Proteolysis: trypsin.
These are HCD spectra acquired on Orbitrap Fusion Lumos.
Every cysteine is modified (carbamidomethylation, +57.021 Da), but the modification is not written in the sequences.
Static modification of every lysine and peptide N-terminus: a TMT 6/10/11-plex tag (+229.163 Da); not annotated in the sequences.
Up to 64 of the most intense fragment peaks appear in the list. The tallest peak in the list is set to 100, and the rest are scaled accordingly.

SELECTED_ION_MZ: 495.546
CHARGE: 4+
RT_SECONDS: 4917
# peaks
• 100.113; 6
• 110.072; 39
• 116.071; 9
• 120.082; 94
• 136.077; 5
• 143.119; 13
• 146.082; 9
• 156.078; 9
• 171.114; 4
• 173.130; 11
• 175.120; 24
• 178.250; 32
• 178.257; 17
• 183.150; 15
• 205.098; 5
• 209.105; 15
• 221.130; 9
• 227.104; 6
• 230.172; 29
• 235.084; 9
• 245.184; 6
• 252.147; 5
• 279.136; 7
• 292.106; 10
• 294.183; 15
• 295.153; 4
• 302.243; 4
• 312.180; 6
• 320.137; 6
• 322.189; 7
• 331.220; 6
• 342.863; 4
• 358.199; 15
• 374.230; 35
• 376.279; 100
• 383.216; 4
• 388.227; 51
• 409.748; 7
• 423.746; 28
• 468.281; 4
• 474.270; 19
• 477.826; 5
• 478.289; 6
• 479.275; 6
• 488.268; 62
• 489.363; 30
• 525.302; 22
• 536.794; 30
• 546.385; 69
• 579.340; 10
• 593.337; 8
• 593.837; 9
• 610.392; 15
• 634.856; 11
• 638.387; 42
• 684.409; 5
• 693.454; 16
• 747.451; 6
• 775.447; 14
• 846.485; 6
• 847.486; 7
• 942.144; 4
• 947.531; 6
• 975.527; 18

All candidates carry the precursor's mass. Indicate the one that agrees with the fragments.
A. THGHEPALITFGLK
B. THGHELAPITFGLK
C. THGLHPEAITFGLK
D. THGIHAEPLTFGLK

Answer: D
b and y ions matched in the spectrum: 11 for A, 13 for B, 14 for C and 18 for D.

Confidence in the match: very strong, 99%
Interpreted peaks: 110.072 = H immonium, 120.082 = F immonium, 143.119 = internal GI-CO, 171.114 = internal GI, 205.098 = internal FG, 209.105 = internal HA, 227.104 = internal EP, 230.172 = whole tag, 245.184 = y2++, 322.189 = internal IHA, 331.220 = b1+, 358.199 = b8+++, 376.279 = y1+, 388.227 = b5++, 423.746 = b6++, 468.281 = b2+, 488.268 = b7++, 489.363 = y2+, 525.302 = b3+, 536.794 = b8++, 546.385 = y3+, 593.337 = b9++, 593.837 = b9++ iso1, 610.392 = a4+, 634.856 = b10-H2O++, 638.387 = b4+, 693.454 = y4+, 747.451 = a5+, 775.447 = b5+, 846.485 = b6+, 847.486 = b6+ iso1, 947.531 = a7+, 975.527 = b7+